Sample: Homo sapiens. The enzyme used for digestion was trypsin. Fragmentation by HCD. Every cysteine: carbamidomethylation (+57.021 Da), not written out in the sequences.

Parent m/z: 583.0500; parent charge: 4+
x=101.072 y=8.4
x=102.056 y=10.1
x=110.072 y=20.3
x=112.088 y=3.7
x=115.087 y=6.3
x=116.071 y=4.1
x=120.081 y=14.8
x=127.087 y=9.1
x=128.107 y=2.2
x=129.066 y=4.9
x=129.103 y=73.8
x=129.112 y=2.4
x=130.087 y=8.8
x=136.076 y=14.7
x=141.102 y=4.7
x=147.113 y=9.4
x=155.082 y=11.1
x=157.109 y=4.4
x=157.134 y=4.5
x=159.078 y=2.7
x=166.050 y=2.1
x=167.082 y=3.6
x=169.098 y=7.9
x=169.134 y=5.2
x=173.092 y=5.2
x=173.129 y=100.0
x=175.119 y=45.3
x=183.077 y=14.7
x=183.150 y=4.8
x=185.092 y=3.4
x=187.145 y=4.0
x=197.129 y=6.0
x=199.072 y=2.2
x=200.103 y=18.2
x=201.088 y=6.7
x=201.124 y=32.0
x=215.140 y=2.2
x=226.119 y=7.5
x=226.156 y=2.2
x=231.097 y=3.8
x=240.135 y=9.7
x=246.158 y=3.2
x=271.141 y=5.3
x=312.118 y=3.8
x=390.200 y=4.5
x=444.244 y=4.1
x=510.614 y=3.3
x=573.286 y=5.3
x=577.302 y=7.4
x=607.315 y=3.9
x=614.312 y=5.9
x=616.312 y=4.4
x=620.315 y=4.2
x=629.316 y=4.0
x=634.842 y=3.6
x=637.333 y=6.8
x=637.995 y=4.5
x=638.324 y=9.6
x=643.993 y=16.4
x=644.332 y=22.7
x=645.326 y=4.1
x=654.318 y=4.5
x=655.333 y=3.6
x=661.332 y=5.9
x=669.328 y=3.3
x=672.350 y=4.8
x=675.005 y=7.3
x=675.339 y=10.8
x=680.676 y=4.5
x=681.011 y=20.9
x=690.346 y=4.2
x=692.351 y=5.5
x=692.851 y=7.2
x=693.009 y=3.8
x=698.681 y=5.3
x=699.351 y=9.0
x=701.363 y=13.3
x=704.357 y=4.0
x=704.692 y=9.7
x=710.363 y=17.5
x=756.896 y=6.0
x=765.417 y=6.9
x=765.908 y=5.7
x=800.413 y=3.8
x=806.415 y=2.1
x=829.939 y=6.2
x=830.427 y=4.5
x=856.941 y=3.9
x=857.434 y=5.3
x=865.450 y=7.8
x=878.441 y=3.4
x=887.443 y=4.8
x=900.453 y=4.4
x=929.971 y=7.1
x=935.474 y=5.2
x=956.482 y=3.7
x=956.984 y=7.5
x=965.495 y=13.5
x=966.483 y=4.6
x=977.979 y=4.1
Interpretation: SLAQAEAEKQKEEAEREARR 0.99
Chemical formula: C94H161N33O36
Monoisotopic mass: 2328.1782 Da
Mass error: -3.1 ppm
Explained intensity: 44%
Bonds covered: 11 of 19
Protein: Plectin (PLEC, Q15149)
Protein's organism: Homo sapiens
Assignments:
m/z 101.072: immonium Q
m/z 102.056: immonium E
m/z 112.088: immonium R-NH3
m/z 129.112: immonium R
m/z 157.109: y1-H2O+
m/z 173.129: a2+
m/z 175.119: y1+
m/z 201.124: b2+
m/z 271.141: internal AQA
m/z 444.244: y7++
m/z 510.614: y12+++
m/z 573.286: y9++
m/z 577.302: y14+++
m/z 620.315: y15+++
m/z 637.333: y10++
m/z 643.993: y16+++
m/z 644.332: y16+++ isotope
m/z 654.318: b7-NH3+
m/z 692.351: y11-H2O++
m/z 692.851: y11-NH3++
m/z 701.363: y11++
m/z 710.363: y18+++
m/z 756.896: y12-NH3++
m/z 765.417: y12++
m/z 829.939: y13++
m/z 856.941: y14-NH3++
m/z 865.450: y14++
m/z 929.971: y15++
m/z 956.482: y16-H2O++
m/z 956.984: y16-NH3++
m/z 965.495: y16++